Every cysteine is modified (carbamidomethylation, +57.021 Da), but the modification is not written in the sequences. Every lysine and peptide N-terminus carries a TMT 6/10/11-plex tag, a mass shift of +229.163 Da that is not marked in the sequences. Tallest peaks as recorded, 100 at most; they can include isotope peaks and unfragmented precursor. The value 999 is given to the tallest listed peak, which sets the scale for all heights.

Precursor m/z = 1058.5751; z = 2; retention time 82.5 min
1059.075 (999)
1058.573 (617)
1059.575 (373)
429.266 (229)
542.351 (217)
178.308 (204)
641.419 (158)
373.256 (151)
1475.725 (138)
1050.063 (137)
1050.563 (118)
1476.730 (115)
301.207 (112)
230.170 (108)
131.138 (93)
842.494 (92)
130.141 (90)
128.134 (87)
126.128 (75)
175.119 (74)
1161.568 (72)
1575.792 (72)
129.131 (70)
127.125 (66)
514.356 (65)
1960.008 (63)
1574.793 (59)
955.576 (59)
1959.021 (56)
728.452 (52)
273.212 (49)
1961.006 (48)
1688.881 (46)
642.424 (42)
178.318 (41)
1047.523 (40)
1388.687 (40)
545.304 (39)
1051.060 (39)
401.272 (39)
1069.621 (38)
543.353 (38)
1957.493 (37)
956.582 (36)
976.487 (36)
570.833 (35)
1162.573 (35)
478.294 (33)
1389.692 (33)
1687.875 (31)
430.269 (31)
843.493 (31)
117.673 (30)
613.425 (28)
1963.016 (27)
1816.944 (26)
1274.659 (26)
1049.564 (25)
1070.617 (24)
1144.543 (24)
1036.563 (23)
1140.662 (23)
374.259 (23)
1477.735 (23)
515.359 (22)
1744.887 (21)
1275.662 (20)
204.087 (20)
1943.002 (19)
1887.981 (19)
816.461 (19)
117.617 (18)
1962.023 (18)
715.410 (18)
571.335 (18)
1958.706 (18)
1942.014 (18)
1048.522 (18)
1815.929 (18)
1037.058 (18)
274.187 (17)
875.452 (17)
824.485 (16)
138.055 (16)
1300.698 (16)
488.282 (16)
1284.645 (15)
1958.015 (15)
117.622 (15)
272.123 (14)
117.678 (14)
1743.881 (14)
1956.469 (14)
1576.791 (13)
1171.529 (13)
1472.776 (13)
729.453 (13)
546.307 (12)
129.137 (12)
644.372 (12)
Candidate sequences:
1. AQLVSNINACTAVGDVVR	99%
PTMs: only the fixed ones | Molecular formula: C86[13C]4H155N26[15N]O29S | Calculated mass: 2115.1309 Da | Bond coverage: 17 of 17 | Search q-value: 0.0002 | Organism: Arabidopsis thaliana | Precursor neutral mass: 2115.136 Da | Residues the ladder does not order: none
Peak identities: tag reporter (126.13); tag reporter (127.13); tag reporter (128.13); tag reporter (129.13); tag reporter (129.14); tag reporter (130.14); tag reporter (131.14); y1 (175.12); whole tag (230.17); internal VGD (272.12); a1 (273.21); y2 (274.19); b1 (301.21); y3 (373.26); y3 13C (374.26); a2 (401.27); b2 (429.27); b2 13C (430.27); y4 (488.28); a3 (514.36); a3 13C (515.36); b3 (542.35); b3 13C (543.35); y5 (545.30); y5 13C (546.31); a4 (613.43); b4 (641.42); b4 13C (642.42); y6 (644.37); y7 (715.41); b5 (728.45); b5 13C (729.45); y8 (816.46); b6-18 (824.49); b6 (842.49); b6 13C (843.49); b7 (955.58); b7 13C (956.58); y9 (976.49); y10 (1047.52); y10 13C (1048.52); p-18^2+ (1049.56); p-17^2+ (1050.06); p-17^2+ 13C (1050.56); p-17^2+ 13C2 (1051.06); p^2+ (1058.57); p^2+ 13C (1059.08); p^2+ 13C2 (1059.58); b8 (1069.62); b8 13C (1070.62); b9 (1140.66); y11-17 (1144.54); y11 (1161.57); y11 13C (1162.57); y12 (1274.66); y12 13C (1275.66); b10 (1300.70); y13 (1388.69); y13 13C (1389.69); b12 (1472.78); y14 (1475.73); y14 13C (1476.73); y14 13C2 (1477.74); y15 (1574.79); y15 13C (1575.79); y15 13C2 (1576.79); y16 (1687.88); y16 13C (1688.88); b15 (1743.88); b15 13C (1744.89); y17 (1815.93); y17 13C (1816.94); b17 (1942.01); b17 13C (1943.00)

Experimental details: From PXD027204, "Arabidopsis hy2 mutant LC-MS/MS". The sample was taken from Arabidopsis thaliana. Sample conditions: strain: Col-4; material: seedlings; genotype: wild type; medium: half-strength Murashige and Skoog, 1% sucrose, agar; fraction: 5. The digest was prepared with trypsin. Mass spectrometer: Orbitrap Fusion Lumos. Fragmentation method: HCD.